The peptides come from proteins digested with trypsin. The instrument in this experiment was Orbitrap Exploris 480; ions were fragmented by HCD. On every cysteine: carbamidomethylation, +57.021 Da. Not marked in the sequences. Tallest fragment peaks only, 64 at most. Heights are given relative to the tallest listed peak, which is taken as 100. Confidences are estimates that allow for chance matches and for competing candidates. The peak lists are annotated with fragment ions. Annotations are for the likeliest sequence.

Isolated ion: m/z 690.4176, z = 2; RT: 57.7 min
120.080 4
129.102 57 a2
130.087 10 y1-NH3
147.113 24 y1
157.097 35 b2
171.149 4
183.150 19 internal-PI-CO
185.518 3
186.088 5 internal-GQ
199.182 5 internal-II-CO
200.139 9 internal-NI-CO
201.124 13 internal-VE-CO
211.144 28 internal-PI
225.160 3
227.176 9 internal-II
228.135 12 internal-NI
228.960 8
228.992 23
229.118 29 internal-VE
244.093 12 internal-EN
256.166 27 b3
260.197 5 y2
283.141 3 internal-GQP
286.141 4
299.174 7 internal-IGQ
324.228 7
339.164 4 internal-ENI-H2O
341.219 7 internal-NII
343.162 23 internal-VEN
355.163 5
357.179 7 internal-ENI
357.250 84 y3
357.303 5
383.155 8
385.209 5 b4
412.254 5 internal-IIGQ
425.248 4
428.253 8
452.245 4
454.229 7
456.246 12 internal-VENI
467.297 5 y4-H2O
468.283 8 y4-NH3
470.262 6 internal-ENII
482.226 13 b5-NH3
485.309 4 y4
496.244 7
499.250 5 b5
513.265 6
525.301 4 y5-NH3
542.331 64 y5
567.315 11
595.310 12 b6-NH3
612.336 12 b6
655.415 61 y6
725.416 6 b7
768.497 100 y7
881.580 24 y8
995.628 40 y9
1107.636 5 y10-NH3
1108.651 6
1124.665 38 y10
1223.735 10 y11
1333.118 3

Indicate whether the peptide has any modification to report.
No.

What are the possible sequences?
GVVENIIIGQPIK - 99%

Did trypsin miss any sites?
Missed sites: 0.